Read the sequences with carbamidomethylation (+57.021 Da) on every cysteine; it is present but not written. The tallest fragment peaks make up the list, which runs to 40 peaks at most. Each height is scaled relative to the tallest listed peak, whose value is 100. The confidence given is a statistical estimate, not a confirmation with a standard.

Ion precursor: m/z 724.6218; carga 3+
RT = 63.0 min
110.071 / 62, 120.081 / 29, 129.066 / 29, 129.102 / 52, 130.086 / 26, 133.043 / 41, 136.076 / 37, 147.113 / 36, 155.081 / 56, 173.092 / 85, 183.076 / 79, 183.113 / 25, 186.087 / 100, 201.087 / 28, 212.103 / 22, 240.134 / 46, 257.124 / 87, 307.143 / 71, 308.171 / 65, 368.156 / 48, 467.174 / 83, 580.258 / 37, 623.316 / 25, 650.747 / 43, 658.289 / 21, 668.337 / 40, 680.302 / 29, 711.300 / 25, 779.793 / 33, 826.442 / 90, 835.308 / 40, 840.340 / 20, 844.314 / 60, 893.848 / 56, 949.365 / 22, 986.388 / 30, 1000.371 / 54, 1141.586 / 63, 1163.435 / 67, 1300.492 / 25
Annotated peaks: {"y1": 147.113, "y2": 307.143, "y3": 467.174, "y4": 580.258, "y5": 711.300, "y6": 840.340, "y7": 1000.371, "y8": 1163.435, "y9": 1300.492, "y9++": 650.747, "y11++": 779.793, "y12++": 844.314, "y13++": 893.848, "y15++": 986.388, "b2": 201.087, "y1-H2O": 129.102, "y1-NH3": 130.086, "y12-H2O++": 835.308, "y14-NH3++": 949.365, "b2-H2O": 183.076, "b4-H2O": 368.156, "a2": 173.092, "AG internal": 129.066, "GQ internal": 186.087, "AGQ internal": 257.124, "imm. H": 110.071, "imm. C(cam)": 133.043, "imm. Y": 136.076}
ID: EAGQVEEEHYCEMLCCK (99%)
PTMs: only the fixed ones; Elemental formula: C87H134N24O33S4; Calculated monoisotopic mass: 2170.8428 Da; Explained intensity: 73%; Bonds covered: 13 of 16; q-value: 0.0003; Measured neutral mass: 2170.844 Da; Termini: one end was not made by the enzyme

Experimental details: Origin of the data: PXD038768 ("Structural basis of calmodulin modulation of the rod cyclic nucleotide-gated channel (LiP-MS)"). Sample from Bos taurus. Recorded for this sample: material: rod outer segment membranes. Proteins were proteolysed with trypsin. MS/MS on Orbitrap Exploris 480, fragmentation by HCD.